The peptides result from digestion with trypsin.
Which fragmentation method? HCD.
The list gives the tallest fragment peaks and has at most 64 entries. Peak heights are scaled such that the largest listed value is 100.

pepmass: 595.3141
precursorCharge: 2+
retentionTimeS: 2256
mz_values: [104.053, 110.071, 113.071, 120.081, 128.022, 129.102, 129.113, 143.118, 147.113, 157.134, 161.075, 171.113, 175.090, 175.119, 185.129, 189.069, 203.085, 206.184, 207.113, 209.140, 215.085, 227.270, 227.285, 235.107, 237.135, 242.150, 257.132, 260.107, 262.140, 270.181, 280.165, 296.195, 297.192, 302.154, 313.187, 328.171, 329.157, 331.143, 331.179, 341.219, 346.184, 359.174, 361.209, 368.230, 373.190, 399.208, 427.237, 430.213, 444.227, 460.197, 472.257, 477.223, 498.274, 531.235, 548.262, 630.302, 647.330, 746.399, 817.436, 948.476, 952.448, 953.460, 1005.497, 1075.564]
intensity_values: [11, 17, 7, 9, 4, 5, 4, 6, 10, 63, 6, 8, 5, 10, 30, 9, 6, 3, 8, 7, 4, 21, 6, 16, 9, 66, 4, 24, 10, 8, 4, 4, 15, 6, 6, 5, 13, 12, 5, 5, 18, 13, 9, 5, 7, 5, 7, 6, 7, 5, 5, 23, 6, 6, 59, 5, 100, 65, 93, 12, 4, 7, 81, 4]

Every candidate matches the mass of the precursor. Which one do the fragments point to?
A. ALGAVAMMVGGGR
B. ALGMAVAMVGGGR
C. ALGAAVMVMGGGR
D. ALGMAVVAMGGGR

D fits best. Matching b and y ions: 7 for A, 11 for B, 8 for C and 13 for D.

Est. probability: 0.99
Fragment assignments:
104.053  immonium M
129.113  immonium R
143.118  internal-LG-CO
157.134  a2+
161.075  internal-GM-CO
171.113  internal-LG
175.090  internal-MA-CO
175.119  y1+
185.129  b2+
189.069  internal-GM
203.085  internal-MA
242.150  b3+
260.107  internal-GMA
270.181  internal-AVV
302.154  internal-LGM
328.171  y4-H2O+
329.157  y4-NH3+
341.219  internal-AVVA
346.184  y4+
359.174  internal-GMAV
373.190  b4+
444.227  b5+
460.197  y5-NH3+
477.223  y5+
531.235  y6-NH3+
548.262  y6+
630.302  y7-NH3+
647.330  y7+
746.399  y8+
817.436  y9+
948.476  y10+
1005.497  y11+